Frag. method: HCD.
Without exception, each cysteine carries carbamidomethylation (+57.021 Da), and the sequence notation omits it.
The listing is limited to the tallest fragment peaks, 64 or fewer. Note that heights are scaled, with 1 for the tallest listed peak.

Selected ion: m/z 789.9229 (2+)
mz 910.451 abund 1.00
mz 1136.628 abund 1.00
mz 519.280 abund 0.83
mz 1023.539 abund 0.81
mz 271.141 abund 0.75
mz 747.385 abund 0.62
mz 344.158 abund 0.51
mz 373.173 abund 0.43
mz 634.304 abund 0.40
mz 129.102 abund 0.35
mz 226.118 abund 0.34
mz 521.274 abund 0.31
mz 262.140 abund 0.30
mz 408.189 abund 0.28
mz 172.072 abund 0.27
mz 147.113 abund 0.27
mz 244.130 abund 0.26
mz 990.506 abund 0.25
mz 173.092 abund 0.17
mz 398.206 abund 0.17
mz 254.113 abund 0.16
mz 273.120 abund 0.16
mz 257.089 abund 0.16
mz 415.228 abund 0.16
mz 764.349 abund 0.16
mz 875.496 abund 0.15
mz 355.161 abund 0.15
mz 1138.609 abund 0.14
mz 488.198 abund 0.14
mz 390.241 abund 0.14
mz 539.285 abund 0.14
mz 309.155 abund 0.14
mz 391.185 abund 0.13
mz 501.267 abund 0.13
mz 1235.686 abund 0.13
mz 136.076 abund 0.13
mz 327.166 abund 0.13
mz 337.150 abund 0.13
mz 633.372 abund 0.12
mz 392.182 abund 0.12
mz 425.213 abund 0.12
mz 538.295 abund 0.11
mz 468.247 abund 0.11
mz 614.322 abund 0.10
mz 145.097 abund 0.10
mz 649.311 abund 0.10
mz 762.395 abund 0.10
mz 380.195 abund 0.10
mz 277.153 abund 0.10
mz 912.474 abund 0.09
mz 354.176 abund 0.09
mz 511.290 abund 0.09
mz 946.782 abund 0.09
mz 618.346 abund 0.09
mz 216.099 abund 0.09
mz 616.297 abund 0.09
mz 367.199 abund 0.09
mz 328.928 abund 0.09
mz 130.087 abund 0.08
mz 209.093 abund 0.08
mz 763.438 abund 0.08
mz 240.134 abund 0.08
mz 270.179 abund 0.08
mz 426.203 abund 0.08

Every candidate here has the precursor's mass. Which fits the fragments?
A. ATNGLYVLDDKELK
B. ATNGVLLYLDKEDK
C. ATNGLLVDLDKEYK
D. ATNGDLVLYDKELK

(B)

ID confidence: 0.99
Annotation:
| m/z | ion |
|---|---|
| 129.102 | y1-18 |
| 130.087 | y1-17 |
| 136.076 | imm. Y |
| 145.097 | a2 |
| 147.113 | y1 |
| 172.072 | int. NG |
| 173.092 | b2 |
| 216.099 | int. TN |
| 244.130 | y2-18 |
| 262.140 | y2 |
| 270.179 | int. GVL |
| 271.141 | int. NGV |
| 273.120 | int. TNG |
| 277.153 | int. LY |
| 344.158 | b4 |
| 373.173 | y3-18 |
| 390.241 | int. LLY |
| 391.185 | y3 |
| 392.182 | int. YLD |
| 425.213 | b5-18 |
| 426.203 | b5-17 |
| 488.198 | int. DKED |
| 501.267 | y4-18 |
| 519.280 | y4 |
| 538.295 | b6-18 |
| 539.285 | b6-17 |
| 616.297 | y5-18 |
| 618.346 | y10^2 |
| 634.304 | y5 |
| 747.385 | y6 |
| 910.451 | y7 |
| 1023.539 | y8 |
| 1136.628 | y9 |
| 1235.686 | y10 |